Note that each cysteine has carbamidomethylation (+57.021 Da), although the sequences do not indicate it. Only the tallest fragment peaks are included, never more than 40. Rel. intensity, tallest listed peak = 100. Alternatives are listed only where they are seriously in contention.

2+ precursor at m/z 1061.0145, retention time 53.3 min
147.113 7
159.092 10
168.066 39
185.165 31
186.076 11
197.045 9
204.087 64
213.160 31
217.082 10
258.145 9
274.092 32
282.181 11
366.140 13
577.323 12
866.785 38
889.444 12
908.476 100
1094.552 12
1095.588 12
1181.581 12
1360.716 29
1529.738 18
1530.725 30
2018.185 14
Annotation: y8 at 908.476, a2 at 185.165, b2 at 213.160, y13 at 1529.738, y9 at 1094.552, y5 at 577.323, y10 at 1181.581, b3-H2O at 282.181, immonium W at 159.092, int SE at 217.082, y2-H2O at 258.145, y1 at 147.113
Matches:
- LVSEYGYQSWPSFSTLEK, probability 0.90
PTMs: none
Error: +2.0 ppm
Share of listed intensity explained: 46%
Bonds covered: 7 of 17
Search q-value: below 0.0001
Protein match: Beta-mannosidase (Manba, Q8K2I4)
Taxon: Mus musculus
Precursor neutral mass: 2120.014 Da
Residues whose order the peaks leave open: L1-V2, S3-Y5, G6-Q8, P11-F13, S14-E17

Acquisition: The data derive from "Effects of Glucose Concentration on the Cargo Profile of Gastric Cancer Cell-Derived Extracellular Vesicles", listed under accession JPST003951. The material is from Mus musculus. Experimental condition: strain: GAN-KP gastric cancer cells; material: extracellular vesicles from conditioned medium. The enzyme used for digestion was trypsin. Instrument | Q Exactive.